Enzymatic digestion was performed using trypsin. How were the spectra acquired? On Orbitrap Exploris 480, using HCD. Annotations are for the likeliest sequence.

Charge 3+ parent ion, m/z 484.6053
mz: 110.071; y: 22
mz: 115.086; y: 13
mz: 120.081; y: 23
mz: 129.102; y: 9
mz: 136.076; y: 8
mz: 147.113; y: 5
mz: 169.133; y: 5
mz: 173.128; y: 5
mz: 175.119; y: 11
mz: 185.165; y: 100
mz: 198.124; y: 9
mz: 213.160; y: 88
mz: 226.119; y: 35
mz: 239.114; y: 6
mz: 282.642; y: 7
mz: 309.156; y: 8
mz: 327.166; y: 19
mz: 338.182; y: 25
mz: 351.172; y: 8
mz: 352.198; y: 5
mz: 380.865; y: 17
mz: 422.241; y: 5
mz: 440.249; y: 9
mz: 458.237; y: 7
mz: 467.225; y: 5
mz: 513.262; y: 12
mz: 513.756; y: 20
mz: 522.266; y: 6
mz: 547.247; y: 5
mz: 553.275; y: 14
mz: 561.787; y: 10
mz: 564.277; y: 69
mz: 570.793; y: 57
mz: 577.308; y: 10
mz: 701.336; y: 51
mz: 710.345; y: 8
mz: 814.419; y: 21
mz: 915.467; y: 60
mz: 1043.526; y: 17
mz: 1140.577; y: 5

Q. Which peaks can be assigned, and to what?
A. immonium H = 110.07; immonium Y = 136.08; y1 = 175.12; a2 = 185.17; int(PQ-CO) = 198.12; b2 = 213.16; int(PQ) = 226.12; y4++ = 282.64; int(PQT-H2O) = 309.16; int(PQT) = 327.17; y2 = 338.18; y5++ = 351.17; int(TIH) = 352.20; y9+++ = 380.87; int(PQTI) = 440.25; y7++ = 458.24; y3 = 467.23; y8-H2O++ = 513.26; y8-NH3++ = 513.76; y8++ = 522.27; y4-NH3 = 547.25; y9-H2O++ = 561.79; y4 = 564.28; y9++ = 570.79; int(PQTIH) = 577.31; y5 = 701.34; y6 = 814.42; y7 = 915.47; y8 = 1043.53; y9 = 1140.58

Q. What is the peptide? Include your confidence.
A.
#1 VLVPQTIHPEYR: confident